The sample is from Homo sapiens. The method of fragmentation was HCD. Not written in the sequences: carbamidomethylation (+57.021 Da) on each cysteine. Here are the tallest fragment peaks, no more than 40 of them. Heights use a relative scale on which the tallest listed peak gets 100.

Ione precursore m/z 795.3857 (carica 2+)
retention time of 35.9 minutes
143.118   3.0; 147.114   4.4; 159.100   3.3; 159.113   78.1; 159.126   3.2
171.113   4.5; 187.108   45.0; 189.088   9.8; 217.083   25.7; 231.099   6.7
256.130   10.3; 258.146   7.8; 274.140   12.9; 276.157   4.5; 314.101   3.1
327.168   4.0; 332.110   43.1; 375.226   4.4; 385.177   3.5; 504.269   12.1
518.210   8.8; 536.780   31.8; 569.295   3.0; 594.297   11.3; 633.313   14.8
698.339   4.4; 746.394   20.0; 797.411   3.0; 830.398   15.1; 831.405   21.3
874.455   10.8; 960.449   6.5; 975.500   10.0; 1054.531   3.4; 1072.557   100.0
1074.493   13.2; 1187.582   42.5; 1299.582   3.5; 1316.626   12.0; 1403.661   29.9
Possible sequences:
1. SVSEDPTQLEEVEK [99%]
Molecular formula: C66H108N16O29; Theoretical neutral mass: 1588.7468 Da; Bonds covered: 12 of 13; Measured neutral mass: 1588.757 Da; Order not fixed by the main ion series: S1-V2
Identified fragments:
ion	m/z
y1	147.114
y2	276.157
y3	375.226
y4	504.269
y5	633.313
y6	746.394
y7	874.455
y8	975.500
y9	1072.557
y9^2	536.780
y10	1187.582
y10^2	594.297
y11	1316.626
y12	1403.661
b2	187.108
b3	274.140
b5	518.210
y2-H2O	258.146
b3-H2O	256.130
b4-H2O	385.177
a2	159.113
internal SE-CO	189.088
internal SE	217.083
internal SED-H2O	314.101
internal PTQ	327.168
internal SED	332.110
internal PTQLE	569.295
internal PTQLEE	698.339